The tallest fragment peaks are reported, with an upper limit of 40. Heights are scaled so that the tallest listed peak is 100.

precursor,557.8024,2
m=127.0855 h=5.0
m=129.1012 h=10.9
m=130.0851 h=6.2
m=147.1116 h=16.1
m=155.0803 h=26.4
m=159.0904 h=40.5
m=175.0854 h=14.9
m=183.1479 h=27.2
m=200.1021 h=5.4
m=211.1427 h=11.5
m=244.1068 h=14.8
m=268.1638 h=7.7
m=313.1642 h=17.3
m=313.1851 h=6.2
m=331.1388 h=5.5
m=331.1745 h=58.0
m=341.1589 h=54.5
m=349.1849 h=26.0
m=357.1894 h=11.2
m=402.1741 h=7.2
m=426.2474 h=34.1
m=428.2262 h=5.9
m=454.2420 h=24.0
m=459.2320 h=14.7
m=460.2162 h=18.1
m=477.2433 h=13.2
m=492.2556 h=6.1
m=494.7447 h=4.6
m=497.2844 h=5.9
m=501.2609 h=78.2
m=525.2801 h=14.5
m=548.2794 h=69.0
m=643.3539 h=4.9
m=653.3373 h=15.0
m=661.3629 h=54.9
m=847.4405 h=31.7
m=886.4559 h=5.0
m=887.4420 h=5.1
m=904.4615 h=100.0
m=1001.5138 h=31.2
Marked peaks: internal PG-CO 127.0855 | y1-H2O 129.1012 | y1-NH3 130.0851 | y1 147.1116 | internal PG 155.0803 | immonium W 159.0904 | a2 183.1479 | internal AQ 200.1021 | b2 211.1427 | internal GW 244.1068 | b3 268.1638 | internal IAQ 313.1851 | internal QW(+15.99) 331.1388 | y2-H2O 331.1745 | internal PGW 341.1589 | y2 349.1849 | internal GWI 357.1894 | internal AQW(+15.99) 402.1741 | a4 426.2474 | internal GWIA 428.2262 | b4 454.2420 | y3-H2O 459.2320 | y3-NH3 460.2162 | y3 477.2433 | y8^2 501.2609 | internal PGWIA 525.2801 | y4 548.2794 | internal PGWIAQ 653.3373 | y5 661.3629 | y6 847.4405 | y7-NH3 887.4420 | y7 904.4615 | y8 1001.5138
Leading candidate: LPGWIAQW(+15.99)K [strong]
Monoisotopic mass: 1113.5971 Da | Precursor error: -6.2 ppm | Backbone bonds with an ion: 8 of 8 | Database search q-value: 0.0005 | Residues the ladder does not order: none

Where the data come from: Sample from Flavobacterium johnsoniae UW101. Sample details: strain: UW101; material: soluble fraction; extract: SDS-PAGE gel bands, trypsin digest. For digestion, trypsin was used. Mass spectrometer: Orbitrap Fusion Lumos.